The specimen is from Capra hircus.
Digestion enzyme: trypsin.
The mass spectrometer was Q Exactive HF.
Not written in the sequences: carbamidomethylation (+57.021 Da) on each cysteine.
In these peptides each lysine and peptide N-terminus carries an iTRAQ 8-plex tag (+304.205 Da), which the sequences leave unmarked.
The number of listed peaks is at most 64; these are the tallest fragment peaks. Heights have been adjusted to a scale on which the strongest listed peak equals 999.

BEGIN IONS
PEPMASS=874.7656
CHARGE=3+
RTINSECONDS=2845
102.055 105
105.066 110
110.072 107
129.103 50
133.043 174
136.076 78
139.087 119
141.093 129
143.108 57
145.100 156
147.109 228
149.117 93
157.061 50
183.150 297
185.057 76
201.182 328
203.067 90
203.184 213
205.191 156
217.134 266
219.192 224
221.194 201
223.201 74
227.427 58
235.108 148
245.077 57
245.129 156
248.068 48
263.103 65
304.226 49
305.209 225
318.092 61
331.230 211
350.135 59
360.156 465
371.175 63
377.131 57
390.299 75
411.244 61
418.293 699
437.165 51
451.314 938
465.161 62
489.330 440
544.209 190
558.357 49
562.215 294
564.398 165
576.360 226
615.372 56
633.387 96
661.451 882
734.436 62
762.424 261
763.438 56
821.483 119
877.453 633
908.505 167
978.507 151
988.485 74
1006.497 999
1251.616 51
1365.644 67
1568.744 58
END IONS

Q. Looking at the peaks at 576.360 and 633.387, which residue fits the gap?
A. The residue matching the gap of 57.027 is glycine (G), residue mass 57.021.

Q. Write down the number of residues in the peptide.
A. Residue count: 18.

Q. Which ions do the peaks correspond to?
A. y1 +K at 451.31; y2 +I at 564.40; y3 +P at 661.45; y3++ at 331.23; y4 +C at 821.48; y4++ at 411.24; y5 +S at 908.51; b1 +L at 418.29; b2 +A at 489.33; b3 +S at 576.36; b4 +G at 633.39; b5 +E at 762.42; b6 +D at 877.45; b7 +E at 1006.50; b10 +PFD at 1365.64; b3-H2O at 558.36; b4-H2O at 615.37; b7-H2O at 988.49; a1 at 390.30; DS-H2O internal at 185.06; DS internal at 203.07; PF-CO internal at 217.13; FS internal at 235.11; ED internal at 245.08; PF internal at 245.13; SC internal at 248.07; FD internal at 263.10; DSD internal at 318.09; FDS internal at 350.14; CPI internal at 371.18; SDFS internal at 437.17; FDSD internal at 465.16; PFDSD internal at 562.22; Imm-E at 102.06; Imm-C(cam) at 133.04; whole tag at 305.21

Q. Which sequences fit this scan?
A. LASGEDEPFDSDFSCPIK
Confidence: confident

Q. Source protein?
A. Nucleoporin 88 (NUP88, A0A452FSU5), residues 385 to 402.

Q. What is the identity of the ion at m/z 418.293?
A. What appears at m/z 418.293 is b1, namely the first residue (L), charge 1+.

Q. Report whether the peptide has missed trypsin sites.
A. No.